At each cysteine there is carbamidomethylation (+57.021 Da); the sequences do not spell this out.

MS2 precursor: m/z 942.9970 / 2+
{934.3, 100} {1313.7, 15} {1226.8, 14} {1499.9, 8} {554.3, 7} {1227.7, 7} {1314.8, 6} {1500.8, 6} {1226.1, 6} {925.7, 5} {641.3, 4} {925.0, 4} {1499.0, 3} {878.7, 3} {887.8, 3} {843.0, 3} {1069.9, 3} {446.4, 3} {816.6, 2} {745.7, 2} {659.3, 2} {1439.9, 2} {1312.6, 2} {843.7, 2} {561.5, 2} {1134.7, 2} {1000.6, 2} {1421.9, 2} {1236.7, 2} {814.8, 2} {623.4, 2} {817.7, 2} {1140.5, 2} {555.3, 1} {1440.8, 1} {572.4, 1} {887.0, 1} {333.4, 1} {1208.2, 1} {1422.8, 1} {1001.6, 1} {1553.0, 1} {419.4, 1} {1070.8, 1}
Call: EAGKWSPELAAALDLWK
Confidence in the match: very strong, 99%
Runners-up: nothing close
Modified residues: none
Elemental formula: C88H133N21O25
Calculated mass: 1883.9781 Da
Matched intensity: 81%
Bonds covered: 10 of 16
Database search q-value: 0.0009
From protein: Ribulose bisphosphate carboxylase large chain (cbbL, Q44176)
Location: 442-458
Stretches of unproven order: G3-K4, P7-L9, A12-D14, W16-K17
Interpreted peaks: 333.4 y2 +WK | 446.4 y3 +L | 745.7 y6 +ALD | 816.6 y7 +A | 887.8 y8 +A | 1226.8 y11 +PEL | 1313.7 y12 +S | 1499.9 y13 +W | 843.0 y15(2+) +GK | 878.7 y16(2+) +A | 659.3 b6 | 1069.9 b10 | 1439.9 b14 | 554.3 b5-H2O | 641.3 b6-H2O | 934.3 parent-H2O(2+) | 817.7 y7+i | 1070.8 b10+i | 1227.7 y11+i | 1314.8 y12+i | 1440.8 b14+i | 1500.8 y13+i

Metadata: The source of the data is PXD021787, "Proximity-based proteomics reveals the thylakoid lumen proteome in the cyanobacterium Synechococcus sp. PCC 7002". Species listed for the study: Synechococcus sp. and Picosynechococcus sp. PCC 7002. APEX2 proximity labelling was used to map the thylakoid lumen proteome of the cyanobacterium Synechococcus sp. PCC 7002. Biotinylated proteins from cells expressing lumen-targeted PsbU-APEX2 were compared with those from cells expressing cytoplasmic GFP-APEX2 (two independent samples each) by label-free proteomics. Sample conditions: strain: PCC 7002; material: cells; medium: A+ medium, 37 °C, continuous light; treatment: biotin-phenol 2.5 mM 30 min then H2O2 10 mM 1 min (APEX2 labelling); extract: streptavidin enrichment of biotinylated proteins, on-bead trypsin digest. Digestion protease: trypsin. The mass spectrometer used for acquisition was Q Exactive HF-X. The fragment scans are low resolution (about ±0.5 m/z).